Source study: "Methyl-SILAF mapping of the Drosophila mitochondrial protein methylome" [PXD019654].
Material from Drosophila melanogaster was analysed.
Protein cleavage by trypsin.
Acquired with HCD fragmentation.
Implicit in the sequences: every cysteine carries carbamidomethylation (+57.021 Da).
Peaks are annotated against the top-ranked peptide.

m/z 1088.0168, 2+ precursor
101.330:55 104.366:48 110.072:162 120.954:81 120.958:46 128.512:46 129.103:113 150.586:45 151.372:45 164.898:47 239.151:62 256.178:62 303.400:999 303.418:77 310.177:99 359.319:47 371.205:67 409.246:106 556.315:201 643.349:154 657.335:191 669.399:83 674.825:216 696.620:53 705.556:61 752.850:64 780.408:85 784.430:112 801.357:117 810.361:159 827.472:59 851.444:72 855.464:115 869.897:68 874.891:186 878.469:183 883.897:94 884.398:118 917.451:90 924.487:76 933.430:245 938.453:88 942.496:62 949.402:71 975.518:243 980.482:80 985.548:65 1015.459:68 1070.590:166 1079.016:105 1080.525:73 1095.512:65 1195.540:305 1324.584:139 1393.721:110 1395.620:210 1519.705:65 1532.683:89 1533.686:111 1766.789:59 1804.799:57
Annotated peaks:
310.177  y2
409.246  y3
556.315  y4
643.349  y5
780.408  y6
851.444  y7
980.482  y8
1095.512  y9
256.178  b2
371.205  b3
657.335  b6
917.451  b8
1080.525  b9
1195.540  b10
1324.584  b11
1395.620  b12
1532.683  b13
810.361  b14^2+
1766.789  b15
883.897  b15^2+
933.430  b16^2+
129.103  y1-H2O
239.151  b2-NH3
801.357  b14-H2O^2+
874.891  b15-H2O^2+
1079.016  prec-H2O^2+
110.072  imm H
884.398  b15^2+ isotope
1533.686  b13 isotope
Proposed sequence: VRDATNPYYDEAHSFVYK (confidence 99%)
PTMs: none | Elemental formula: C99H139N25O31 | Error: +5.6 ppm | From protein: Glutathione S transferase T1 (GstT1, Q7K0B6) | Observed mass: 2174.019 Da | Residues the ladder does not order: V1-R2, A4-N6, P7-Y8, Y17-K18